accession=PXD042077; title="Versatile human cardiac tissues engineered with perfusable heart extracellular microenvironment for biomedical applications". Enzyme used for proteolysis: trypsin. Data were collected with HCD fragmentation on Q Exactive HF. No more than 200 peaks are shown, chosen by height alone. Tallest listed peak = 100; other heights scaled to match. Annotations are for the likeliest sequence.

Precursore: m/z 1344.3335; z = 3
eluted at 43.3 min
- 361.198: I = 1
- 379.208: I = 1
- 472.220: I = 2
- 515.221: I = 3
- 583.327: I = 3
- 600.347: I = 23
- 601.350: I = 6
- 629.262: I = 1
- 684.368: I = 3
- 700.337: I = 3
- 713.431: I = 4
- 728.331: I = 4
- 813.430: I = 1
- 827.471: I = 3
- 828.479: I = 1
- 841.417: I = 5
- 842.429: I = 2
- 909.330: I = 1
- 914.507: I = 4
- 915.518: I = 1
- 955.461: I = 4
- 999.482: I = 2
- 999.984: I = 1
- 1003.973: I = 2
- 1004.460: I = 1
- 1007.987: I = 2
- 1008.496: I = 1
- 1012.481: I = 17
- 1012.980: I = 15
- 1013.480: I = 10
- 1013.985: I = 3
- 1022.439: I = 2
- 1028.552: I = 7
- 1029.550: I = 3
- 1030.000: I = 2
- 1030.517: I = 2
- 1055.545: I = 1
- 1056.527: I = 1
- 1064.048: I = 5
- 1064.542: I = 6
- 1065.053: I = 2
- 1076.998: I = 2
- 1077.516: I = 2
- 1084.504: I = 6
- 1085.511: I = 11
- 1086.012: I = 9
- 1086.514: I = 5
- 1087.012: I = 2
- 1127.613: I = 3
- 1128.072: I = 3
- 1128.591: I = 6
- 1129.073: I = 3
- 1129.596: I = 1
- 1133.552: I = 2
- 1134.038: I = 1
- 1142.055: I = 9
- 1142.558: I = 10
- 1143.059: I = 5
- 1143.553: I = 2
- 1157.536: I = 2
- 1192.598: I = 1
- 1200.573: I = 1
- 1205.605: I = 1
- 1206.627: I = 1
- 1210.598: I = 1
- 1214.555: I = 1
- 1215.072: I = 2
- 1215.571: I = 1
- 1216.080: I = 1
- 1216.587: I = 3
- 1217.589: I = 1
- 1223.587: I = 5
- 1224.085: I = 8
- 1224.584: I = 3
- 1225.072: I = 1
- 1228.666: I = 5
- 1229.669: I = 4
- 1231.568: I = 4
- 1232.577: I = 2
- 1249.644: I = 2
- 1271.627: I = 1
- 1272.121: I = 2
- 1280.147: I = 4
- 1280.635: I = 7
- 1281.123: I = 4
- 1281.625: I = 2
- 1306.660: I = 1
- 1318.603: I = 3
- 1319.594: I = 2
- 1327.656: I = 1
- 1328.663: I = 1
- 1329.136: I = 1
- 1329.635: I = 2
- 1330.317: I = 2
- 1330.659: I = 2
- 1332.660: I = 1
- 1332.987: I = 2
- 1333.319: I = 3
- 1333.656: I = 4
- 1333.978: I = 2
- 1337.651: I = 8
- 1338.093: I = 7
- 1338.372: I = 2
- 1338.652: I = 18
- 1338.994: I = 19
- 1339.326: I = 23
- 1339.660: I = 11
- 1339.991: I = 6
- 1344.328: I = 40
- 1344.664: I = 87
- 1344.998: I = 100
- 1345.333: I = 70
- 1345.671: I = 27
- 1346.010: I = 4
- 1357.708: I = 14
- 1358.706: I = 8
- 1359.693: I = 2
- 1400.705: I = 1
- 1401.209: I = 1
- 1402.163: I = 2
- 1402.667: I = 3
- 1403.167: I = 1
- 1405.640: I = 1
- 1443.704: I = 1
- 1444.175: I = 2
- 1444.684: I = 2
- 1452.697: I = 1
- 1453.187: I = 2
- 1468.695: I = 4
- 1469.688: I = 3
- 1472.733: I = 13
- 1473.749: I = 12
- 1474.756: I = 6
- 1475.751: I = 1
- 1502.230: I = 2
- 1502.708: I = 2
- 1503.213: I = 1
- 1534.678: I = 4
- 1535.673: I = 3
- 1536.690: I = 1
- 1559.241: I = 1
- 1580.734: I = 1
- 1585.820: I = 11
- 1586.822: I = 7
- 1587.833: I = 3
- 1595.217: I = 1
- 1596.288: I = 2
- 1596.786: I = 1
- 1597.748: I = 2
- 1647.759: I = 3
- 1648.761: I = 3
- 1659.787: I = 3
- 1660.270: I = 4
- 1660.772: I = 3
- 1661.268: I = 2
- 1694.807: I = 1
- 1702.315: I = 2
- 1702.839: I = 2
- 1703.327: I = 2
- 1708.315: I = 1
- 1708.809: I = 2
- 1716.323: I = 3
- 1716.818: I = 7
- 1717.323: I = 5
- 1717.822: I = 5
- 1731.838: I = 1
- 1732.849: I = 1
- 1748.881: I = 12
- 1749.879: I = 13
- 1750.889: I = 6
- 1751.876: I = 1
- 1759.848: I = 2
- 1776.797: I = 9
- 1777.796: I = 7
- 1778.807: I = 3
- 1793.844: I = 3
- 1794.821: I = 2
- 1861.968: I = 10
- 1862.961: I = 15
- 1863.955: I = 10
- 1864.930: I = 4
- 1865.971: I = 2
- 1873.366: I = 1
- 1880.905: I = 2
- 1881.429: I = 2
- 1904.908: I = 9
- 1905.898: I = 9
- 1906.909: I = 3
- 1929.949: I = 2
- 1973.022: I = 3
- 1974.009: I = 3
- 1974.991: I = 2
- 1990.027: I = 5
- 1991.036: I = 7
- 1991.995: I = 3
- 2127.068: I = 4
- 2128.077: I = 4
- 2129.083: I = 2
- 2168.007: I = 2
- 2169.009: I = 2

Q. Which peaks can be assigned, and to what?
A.
600.347  y5
713.431  y6 +I
827.471  y7 +N
914.507  y8 +S
1028.552  y9 +N
1127.613  y10 +V
1228.666  y11 +T
1357.708  y12 +E
1472.733  y13 +D
1585.820  y14 +I
1748.881  y15 +Y
1861.968  y16 +L
1990.027  y17 +Q
2127.068  y18 +H
1064.048  y18++
1400.705  y24++
515.221  b4
629.262  b5 +N
728.331  b6 +V
841.417  b7 +I
955.461  b8 +N
1084.504  b9 +E
1231.568  b10 +F
1318.603  b11 +S
1405.640  b12 +S
1534.678  b13 +E
1647.759  b14 +L
1776.797  b15 +E
1904.908  b16 +K
1085.511  b18++ +HQ
1142.055  b19++ +L
1223.587  b20++ +Y
1337.651  b22++ +ID
1402.163  b23++ +E
1452.697  b24++ +T
1502.230  b25++ +V
1559.241  b26++ +N
1659.787  b28++ +SN
1716.323  b29++ +I
583.327  y5-NH3
1214.555  b10-NH3
1012.481  b17-H2O++
1076.998  b18-NH3++
1133.552  b19-NH3++
1215.072  b20-NH3++
1271.627  b21-NH3++
1329.136  b22-NH3++
1444.175  b24-NH3++
700.337  a6
1338.652  p-NH3+++
1344.328  p+++
379.208  int. HQL
601.350  y5 13C
828.479  y7 13C
915.518  y8 13C
1012.980  b17-H2O++ 13C
1013.480  b17-H2O++ 13C2
1013.985  b17-H2O++ 13C3
1029.550  y9 13C
1064.542  y18++ 13C
1065.053  y18++ 13C2
1086.012  b18++ 13C
1086.514  b18++ 13C2
1087.012  b18++ 13C3
1142.558  b19++ 13C
1143.059  b19++ 13C2
1143.553  b19++ 13C3
1215.571  b20-NH3++ 13C
1216.080  b20-NH3++ 13C2
1216.587  b20-NH3++ 13C3
1224.085  b20++ 13C
1224.584  b20++ 13C2
1229.669  y11 13C
1232.577  b10 13C
1272.121  b21-NH3++ 13C
1329.635  b22-NH3++ 13C
1338.994  p-NH3+++ 13C
1339.326  p-NH3+++ 13C2
1339.660  p-NH3+++ 13C3
1344.664  p+++ 13C
1344.998  p+++ 13C2
1345.333  p+++ 13C3
1358.706  y12 13C
1401.209  y24++ 13C
1402.667  b23++ 13C
1403.167  b23++ 13C2
1444.684  b24-NH3++ 13C
1453.187  b24++ 13C
1473.749  y13 13C
1474.756  y13 13C2
1475.751  y13 13C3
1535.673  b13 13C
1586.822  y14 13C
1587.833  y14 13C2
1648.761  b14 13C
1716.818  b29++ 13C
1717.323  b29++ 13C2
1717.822  b29++ 13C3
1749.879  y15 13C
1750.889  y15 13C2
1777.796  b15 13C
1778.807  b15 13C2
1862.961  y16 13C
1863.955  y16 13C2
1905.898  b16 13C
1906.909  b16 13C2
1991.036  y17 13C
2128.077  y18 13C
2129.083  y18 13C2

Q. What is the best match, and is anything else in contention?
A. RDNENVINEFSSELEKHQLYIDETVNSNIPTNLR
How sure: 0.99

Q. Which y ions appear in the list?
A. y5, y6, y7, y8, y9, y10, y11, y12, y13, y14, y15, y16, y17, y18 and y24.

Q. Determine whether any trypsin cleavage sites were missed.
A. The missed-cleavage count is 2, with no cut after R1 and K16.